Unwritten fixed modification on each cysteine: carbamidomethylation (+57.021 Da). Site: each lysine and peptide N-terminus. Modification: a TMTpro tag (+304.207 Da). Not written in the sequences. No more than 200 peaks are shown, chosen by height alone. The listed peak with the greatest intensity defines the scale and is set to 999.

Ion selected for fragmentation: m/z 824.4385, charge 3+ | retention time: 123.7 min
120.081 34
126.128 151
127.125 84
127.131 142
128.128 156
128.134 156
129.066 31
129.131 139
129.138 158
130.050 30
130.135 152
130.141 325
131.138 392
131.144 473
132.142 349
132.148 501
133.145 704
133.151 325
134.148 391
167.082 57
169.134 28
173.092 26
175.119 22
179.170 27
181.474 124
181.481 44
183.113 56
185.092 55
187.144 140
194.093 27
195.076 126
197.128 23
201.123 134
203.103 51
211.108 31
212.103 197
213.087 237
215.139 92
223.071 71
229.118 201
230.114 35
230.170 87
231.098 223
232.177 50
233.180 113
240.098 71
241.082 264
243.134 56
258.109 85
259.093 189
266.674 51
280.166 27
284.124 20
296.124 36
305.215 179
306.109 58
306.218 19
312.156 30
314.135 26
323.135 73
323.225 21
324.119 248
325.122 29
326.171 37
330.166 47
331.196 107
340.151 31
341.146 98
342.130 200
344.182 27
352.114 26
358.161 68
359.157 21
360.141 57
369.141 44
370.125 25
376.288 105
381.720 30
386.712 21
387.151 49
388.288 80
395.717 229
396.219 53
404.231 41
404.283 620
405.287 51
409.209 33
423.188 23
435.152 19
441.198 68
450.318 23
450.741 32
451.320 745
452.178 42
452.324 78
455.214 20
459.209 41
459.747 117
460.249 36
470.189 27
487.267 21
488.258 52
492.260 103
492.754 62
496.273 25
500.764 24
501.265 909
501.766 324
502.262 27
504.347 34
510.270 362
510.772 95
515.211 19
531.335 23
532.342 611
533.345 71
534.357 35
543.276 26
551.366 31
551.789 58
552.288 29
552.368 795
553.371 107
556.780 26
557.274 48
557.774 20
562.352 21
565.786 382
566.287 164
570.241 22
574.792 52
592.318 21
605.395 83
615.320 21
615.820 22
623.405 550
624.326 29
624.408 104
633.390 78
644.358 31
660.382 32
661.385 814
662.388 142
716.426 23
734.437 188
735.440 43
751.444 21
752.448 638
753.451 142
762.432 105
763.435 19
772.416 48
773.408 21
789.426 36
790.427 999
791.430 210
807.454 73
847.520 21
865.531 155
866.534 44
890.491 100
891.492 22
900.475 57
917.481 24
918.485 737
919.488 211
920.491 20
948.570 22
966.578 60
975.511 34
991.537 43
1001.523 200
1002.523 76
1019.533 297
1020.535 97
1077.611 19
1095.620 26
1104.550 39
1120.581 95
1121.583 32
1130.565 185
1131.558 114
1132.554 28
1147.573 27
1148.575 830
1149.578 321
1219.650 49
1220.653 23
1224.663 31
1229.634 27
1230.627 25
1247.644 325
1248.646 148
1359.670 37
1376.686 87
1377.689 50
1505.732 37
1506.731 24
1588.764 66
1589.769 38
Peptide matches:
  VQEEQTEVEETIEATK 0.99
Modifications: only the fixed ones | Chemical formula: C93[13C]14H177N21[15N]4O40 | Calculated monoisotopic mass: 2470.2936 Da | Precursor error: +0.0 ppm | Matched intensity: 76% | From protein: Neurofilament light polypeptide (Nefl, P08551) | Residues: 448-463 | Peptide ends: one end was not made by the enzyme | Residues the ladder does not order: none
Fragment assignments:
126.128  tag reporter
127.125  tag reporter
127.131  tag reporter
128.128  tag reporter
128.134  tag reporter
129.131  tag reporter
129.138  tag reporter
130.135  tag reporter
130.141  tag reporter
131.138  tag reporter
131.144  tag reporter
132.142  tag reporter
132.148  tag reporter
133.145  tag reporter
133.151  tag reporter
134.148  tag reporter
173.092  int. AT
187.144  int. TI-CO
197.128  int. TI-H2O
201.123  int. EV-CO
203.103  int. TE-CO
211.108  int. EV-H2O
212.103  int. QT-H2O
213.087  int. TE-H2O
215.139  int. TI
229.118  int. EV
230.114  int. QT
231.098  int. TE
240.098  int. QE-H2O
241.082  int. EE-H2O
243.134  int. IE
258.109  int. QE
259.093  int. EE
305.215  cleaved tag
306.218  cleaved tag isotope
312.156  int. TEV-H2O
326.171  int. ETI-H2O
330.166  int. TEV
340.151  int. EVE-H2O
341.146  int. EQT-H2O
342.130  int. EET-H2O
344.182  int. ETI
358.161  int. EVE
359.157  int. EQT
360.141  int. EET
369.141  int. QEE-H2O
376.288  a1
387.151  int. QEE
404.283  b1
405.287  b1 isotope
451.320  y1
452.324  y1 isotope
459.209  int. TEVE
504.347  a2
515.211  int. QEEQ
532.342  b2
533.345  b2 isotope
534.357  y2-H2O
552.368  y2
553.371  y2 isotope
605.395  y3-H2O
623.405  y3
624.408  y3 isotope
633.390  a3
644.358  b3-NH3
661.385  b3
662.388  b3 isotope
734.437  y4-H2O
735.440  y4-H2O isotope
752.448  y4
753.451  y4 isotope
762.432  a4
763.435  a4 isotope
772.416  b4-H2O
773.408  b4-NH3
790.427  b4
791.430  b4 isotope
847.520  y5-H2O
865.531  y5
866.534  y5 isotope
890.491  a5
891.492  a5 isotope
900.475  b5-H2O
918.485  b5
919.488  b5 isotope
920.491  b5 2nd isotope
948.570  y6-H2O
966.578  y6
991.537  a6
1001.523  b6-H2O
1002.523  b6-H2O isotope
1019.533  b6
1020.535  b6 isotope
1077.611  y7-H2O
1095.620  y7
1120.581  a7
1121.583  a7 isotope
1130.565  b7-H2O
1148.575  b7
1149.578  b7 isotope
1219.650  a8
1220.653  a8 isotope
1224.663  y8
1229.634  b8-H2O
1230.627  b8-H2O isotope
1247.644  b8
1248.646  b8 isotope
1359.670  b9-NH3
1376.686  b9
1377.689  b9 isotope
1505.732  b10
1506.731  b10 isotope
1588.764  b11-H2O
1589.769  b11-H2O isotope

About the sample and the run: The study covers Homo sapiens and Mus musculus. Sample details: run type: fraction series; material: hippocampus; tmt channels: wild type and Crbn knockout mice (4 each); fraction: 4. The peptides come from proteins digested with trypsin. Recorded with HCD fragmentation (instrument: Orbitrap Eclipse).